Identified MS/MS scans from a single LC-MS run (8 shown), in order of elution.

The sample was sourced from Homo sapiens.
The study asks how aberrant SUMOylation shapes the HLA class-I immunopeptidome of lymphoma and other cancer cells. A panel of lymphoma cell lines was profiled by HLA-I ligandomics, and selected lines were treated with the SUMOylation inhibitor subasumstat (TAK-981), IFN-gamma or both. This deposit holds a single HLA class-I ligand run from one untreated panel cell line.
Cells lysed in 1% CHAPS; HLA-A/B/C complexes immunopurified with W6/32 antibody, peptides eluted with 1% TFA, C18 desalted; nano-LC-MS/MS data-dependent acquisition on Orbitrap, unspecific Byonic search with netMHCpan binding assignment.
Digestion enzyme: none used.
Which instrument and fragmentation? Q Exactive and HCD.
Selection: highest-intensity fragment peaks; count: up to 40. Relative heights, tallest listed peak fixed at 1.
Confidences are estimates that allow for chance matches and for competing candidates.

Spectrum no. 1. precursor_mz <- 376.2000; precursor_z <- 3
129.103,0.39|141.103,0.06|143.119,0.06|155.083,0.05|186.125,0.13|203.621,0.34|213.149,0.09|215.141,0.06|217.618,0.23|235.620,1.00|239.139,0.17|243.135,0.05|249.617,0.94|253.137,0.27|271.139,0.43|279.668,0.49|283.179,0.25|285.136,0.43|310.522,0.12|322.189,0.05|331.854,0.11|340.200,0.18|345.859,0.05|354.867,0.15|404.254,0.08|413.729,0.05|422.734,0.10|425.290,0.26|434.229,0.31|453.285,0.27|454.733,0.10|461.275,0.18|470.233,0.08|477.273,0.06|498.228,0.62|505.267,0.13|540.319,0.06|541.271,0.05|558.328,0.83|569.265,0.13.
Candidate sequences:
* GRM[Oxidation]HAPGKGLS - high, 99%
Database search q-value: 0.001
Source protein: Small ribosomal subunit protein uS15 (RPS13, P62277)
Stretches of unproven order: G1-H4, K8-G9, L10-S11
Fragment assignments: 155.083 -> internal PG | 186.125 -> internal GK | 249.617 -> b4^2 | 279.668 -> y6^2 | 283.179 -> internal PGK | 285.136 -> b5^2 | 340.200 -> internal PGKG | 354.867 -> precursor-CH4SO^3 | 404.254 -> y4 | 434.229 -> b4-CH4SO | 453.285 -> internal PGKGL | 454.733 -> b9^2 | 461.275 -> y5 | 470.233 -> a4 | 498.228 -> b4 | 505.267 -> b5-CH4SO | 540.319 -> y6-H2O | 541.271 -> a5 | 558.328 -> y6 | 569.265 -> b5

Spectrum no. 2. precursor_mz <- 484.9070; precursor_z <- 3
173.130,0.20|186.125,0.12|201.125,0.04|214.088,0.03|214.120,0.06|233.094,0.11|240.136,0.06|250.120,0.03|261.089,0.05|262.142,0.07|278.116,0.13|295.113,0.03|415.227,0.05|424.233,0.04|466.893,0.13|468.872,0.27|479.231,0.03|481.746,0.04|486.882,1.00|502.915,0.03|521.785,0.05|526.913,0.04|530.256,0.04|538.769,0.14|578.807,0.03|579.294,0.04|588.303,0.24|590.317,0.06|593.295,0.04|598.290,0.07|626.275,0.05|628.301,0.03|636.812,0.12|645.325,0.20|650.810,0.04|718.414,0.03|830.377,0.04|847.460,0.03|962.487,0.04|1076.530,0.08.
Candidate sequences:
* YNVNDEKAKEKD - high, 99%
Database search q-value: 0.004
Source protein: Brain acid soluble protein 1 (BASP1, P80723)
Stretches of unproven order: A8-E10, K11-D12
Fragment assignments: 250.120 -> a2 | 261.089 -> b2-NH3 | 262.142 -> y2 | 278.116 -> b2 | 415.227 -> y7-H2O^2 | 424.233 -> y7^2 | 479.231 -> precursor-NH3^3 | 481.746 -> y8^2 | 530.256 -> y9-NH3^2 | 538.769 -> y9^2 | 579.294 -> y10-H2O^2 | 588.303 -> y10^2 | 590.317 -> y5 | 636.812 -> y11-NH3^2 | 645.325 -> y11^2 | 718.414 -> y6 | 847.460 -> y7 | 962.487 -> y8 | 1076.530 -> y9

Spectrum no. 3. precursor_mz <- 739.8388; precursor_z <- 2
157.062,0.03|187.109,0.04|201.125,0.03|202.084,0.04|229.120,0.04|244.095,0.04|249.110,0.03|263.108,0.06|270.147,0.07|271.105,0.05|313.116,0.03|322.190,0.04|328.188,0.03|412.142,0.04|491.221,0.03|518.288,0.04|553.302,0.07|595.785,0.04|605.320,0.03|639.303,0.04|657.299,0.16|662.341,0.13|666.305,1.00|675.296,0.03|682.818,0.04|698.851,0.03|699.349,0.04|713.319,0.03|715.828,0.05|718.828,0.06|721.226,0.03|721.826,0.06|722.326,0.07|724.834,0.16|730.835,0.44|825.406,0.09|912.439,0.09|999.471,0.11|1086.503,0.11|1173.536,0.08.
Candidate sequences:
* GGSSSSSSYGSGRRF - fairly high, 90%
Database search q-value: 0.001
Stretches of unproven order: S5-R13
Fragment assignments: 202.084 -> b3 | 271.105 -> b4-H2O | 322.190 -> y2 | 518.288 -> y4-NH3 | 595.785 -> y11^2 | 605.320 -> y5-NH3 | 639.303 -> y12^2 | 657.299 -> b14^2 | 662.341 -> y6-NH3 | 682.818 -> y13^2 | 730.835 -> precursor-H2O^2 | 825.406 -> y7-NH3 | 912.439 -> y8-NH3 | 999.471 -> y9-NH3 | 1086.503 -> y10-NH3 | 1173.536 -> y11-NH3

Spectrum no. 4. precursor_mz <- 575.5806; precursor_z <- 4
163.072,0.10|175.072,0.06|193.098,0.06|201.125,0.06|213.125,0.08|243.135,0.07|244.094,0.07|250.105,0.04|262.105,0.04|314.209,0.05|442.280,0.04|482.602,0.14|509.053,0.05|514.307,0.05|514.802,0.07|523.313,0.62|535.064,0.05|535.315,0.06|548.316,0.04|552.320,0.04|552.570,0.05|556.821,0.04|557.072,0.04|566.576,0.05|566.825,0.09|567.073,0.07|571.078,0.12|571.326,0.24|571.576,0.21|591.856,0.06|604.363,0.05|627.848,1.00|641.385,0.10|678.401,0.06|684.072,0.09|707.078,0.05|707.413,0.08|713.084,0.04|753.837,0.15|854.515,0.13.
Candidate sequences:
* GIRLTIAEERDKRLAAKQSSG - fairly high, 90%
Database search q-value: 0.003
Stretches of unproven order: G1-E8, E9-D11, K12-K17, S20-G21
Fragment assignments: 163.072 -> y2 | 175.072 -> internal SS | 250.105 -> y3 | 482.602 -> y13^3 | 514.307 -> y10-H2O^2 | 514.802 -> y10-NH3^2 | 523.313 -> y10^2 | 571.078 -> precursor-H2O^4 | 571.326 -> precursor-NH3^4 | 571.576 -> precursor-NH3^4 isotope | 627.848 -> b11^2 | 641.385 -> b17^3 | 684.072 -> b18^3 | 713.084 -> b19^3 | 854.515 -> b8

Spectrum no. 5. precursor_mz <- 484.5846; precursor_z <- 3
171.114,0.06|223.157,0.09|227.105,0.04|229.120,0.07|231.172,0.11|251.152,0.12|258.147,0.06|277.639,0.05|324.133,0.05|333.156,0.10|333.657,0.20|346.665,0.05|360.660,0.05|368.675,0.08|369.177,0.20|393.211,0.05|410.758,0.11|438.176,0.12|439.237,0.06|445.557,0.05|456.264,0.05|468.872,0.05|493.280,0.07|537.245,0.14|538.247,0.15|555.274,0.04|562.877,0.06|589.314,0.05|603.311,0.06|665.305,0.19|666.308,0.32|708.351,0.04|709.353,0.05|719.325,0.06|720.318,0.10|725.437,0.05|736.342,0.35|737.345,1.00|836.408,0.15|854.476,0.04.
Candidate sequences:
* HLLEFGEKNHEV - fairly high, 85%
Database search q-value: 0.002
Source protein: Transcription factor IIIB 90 kDa subunit (BRF1, Q92994)
Stretches of unproven order: H1-L2, L3-E4, F5-H10, E11-V12
Fragment assignments: 223.157 -> a2 | 229.120 -> y2-H2O | 251.152 -> b2 | 369.177 -> y6-H2O^2 | 493.280 -> b4 | 603.311 -> b10^2 | 737.345 -> y6-H2O

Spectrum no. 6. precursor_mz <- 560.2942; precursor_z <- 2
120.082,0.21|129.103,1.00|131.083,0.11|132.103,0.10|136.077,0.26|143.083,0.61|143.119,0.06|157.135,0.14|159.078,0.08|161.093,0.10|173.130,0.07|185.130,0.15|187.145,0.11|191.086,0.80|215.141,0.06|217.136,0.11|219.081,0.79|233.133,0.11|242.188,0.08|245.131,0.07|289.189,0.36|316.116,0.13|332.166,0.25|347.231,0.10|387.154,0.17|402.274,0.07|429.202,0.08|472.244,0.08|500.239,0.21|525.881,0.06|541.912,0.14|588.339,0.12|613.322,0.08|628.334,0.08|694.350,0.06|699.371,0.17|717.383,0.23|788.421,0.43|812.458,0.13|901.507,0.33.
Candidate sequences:
* SMLAEDAIKAA - high, 99%
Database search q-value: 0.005
Source protein: Iron-sulfur cluster assembly enzyme ISCU (ISCU, Q9H1K1)
Stretches of unproven order: S1-M2, D6-A7
Fragment assignments: 143.083 -> y2-H2O | 157.135 -> internal LA-CO | 161.093 -> y2 | 185.130 -> internal LA | 191.086 -> a2 | 219.081 -> b2 | 242.188 -> internal IK | 245.131 -> internal ML | 289.189 -> y3 | 316.116 -> internal AED | 332.166 -> b3 | 387.154 -> internal AEDA | 402.274 -> y4 | 429.202 -> internal LAED | 588.339 -> y6 | 699.371 -> y7-H2O | 717.383 -> y7 | 788.421 -> y8 | 901.507 -> y9

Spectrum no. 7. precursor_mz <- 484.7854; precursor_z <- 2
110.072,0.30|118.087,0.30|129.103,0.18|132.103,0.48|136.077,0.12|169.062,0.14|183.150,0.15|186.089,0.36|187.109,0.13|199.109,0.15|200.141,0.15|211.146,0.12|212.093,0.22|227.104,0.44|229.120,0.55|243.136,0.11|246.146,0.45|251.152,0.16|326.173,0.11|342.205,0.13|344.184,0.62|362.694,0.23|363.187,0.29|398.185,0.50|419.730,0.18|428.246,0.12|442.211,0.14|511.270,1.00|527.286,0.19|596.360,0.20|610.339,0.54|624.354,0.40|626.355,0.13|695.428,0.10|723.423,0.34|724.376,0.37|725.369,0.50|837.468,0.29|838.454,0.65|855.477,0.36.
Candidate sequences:
* IPYHIVNI - high, 99%
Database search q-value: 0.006
Source protein: Serine--tRNA ligase, cytoplasmic (SARS1, P49591)
Stretches of unproven order: Y3-H4
Fragment assignments: 110.072 -> Imm-H | 132.103 -> y1 | 136.077 -> Imm-Y | 183.150 -> a2 | 211.146 -> b2 | 229.120 -> y2-NH3 | 246.146 -> y2 | 251.152 -> internal HI | 398.185 -> internal PYH | 419.730 -> y7-NH3^2 | 428.246 -> y7^2 | 511.270 -> b4 | 596.360 -> a5 | 610.339 -> internal PYHIV | 624.354 -> b5 | 695.428 -> a6 | 723.423 -> b6 | 837.468 -> b7 | 838.454 -> y7-NH3 | 855.477 -> y7

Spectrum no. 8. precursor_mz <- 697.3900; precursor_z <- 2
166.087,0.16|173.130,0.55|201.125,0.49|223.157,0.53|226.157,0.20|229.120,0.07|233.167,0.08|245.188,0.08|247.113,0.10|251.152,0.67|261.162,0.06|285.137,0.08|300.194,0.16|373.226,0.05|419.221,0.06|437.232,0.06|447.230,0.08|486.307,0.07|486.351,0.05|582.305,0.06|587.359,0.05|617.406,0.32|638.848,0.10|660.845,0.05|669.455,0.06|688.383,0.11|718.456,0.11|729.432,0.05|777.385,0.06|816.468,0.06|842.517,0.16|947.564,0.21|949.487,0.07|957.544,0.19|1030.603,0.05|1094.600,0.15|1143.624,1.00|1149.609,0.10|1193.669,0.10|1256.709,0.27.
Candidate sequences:
* HLWDLQDRVLV - high, 99%
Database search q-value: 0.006
Source protein: WD repeat-containing protein 26 (WDR26, Q9H7D7)
Stretches of unproven order: Q6-V9
Fragment assignments: 201.125 -> internal DL-CO | 223.157 -> a2 | 229.120 -> internal DL | 251.152 -> b2 | 419.221 -> b3-H2O | 437.232 -> b3 | 582.305 -> b9^2 | 638.848 -> b10^2 | 688.383 -> precursor-H2O^2 | 729.432 -> y6 | 842.517 -> y7 | 957.544 -> y8 | 1143.624 -> y9 | 1256.709 -> y10